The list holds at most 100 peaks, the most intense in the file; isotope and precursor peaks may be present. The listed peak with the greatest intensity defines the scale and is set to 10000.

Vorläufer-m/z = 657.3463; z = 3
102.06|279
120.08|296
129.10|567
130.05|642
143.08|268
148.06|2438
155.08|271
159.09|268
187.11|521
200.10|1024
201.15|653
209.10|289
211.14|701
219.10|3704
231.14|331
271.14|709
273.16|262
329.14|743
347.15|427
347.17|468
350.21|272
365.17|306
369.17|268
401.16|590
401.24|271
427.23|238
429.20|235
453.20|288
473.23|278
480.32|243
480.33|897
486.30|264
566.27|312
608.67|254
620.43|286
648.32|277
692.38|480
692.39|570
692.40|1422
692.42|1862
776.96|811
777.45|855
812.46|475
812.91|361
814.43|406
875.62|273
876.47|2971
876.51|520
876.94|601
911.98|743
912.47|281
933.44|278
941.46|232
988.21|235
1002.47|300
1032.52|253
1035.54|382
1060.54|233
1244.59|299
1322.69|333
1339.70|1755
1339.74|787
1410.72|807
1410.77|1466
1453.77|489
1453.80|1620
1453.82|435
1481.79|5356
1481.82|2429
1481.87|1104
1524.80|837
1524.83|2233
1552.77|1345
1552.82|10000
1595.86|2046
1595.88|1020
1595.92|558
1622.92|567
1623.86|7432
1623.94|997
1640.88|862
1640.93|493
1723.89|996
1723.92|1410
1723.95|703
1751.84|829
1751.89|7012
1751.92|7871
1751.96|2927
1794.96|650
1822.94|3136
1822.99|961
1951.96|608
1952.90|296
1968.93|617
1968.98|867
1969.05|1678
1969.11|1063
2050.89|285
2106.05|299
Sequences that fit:
1) LPLRPDGFRSAEAAAAQAE	90%
Modifications: none
Molecular formula: C85H136N26O28
Calculated mass: 1969.0017 Da
Mass error: +7.8 ppm
Bonds covered: 10 of 18
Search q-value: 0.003
Organism: Homo sapiens
Measured neutral mass: 1969.017 Da
Residues the ladder does not order: L1-P2, L3-R4, P5-D6, G7-E12
Identified fragments:
ion	m/z
F immonium	120.08
y1-H2O	130.05
int(AA)	143.08
y1	148.06
int(AQ)	200.10
b2	211.14
y2	219.10
int(AAQ)	271.14
y3-H2O	329.14
y4-NH3	401.16
b4	480.33
b6	692.40
b17(2+)	876.47
b18(2+)	911.98
b12-NH3	1322.69
b12	1339.70
b13	1410.77
a14	1453.80
b14	1481.79
a15	1524.83
b15	1552.82
a16	1595.86
b16	1623.86
a17	1723.92
b17	1751.92
a18	1794.96
b18	1822.94

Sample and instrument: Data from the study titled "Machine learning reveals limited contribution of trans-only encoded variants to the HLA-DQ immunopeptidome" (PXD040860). Species: Homo sapiens. Sample details: run type: fraction series; strain: IHW09090; material: HLA-homozygous B lymphoblastoid cells; medium: RPMI with 15% fetal bovine serum and sodium pyruvate; extract: HLA-DQ-bound peptides (SPVL3 antibody affinity eluate); fraction: RP-HPLC fraction 20. Measurement was carried out with no protease digestion. Measured on TripleTOF 5600.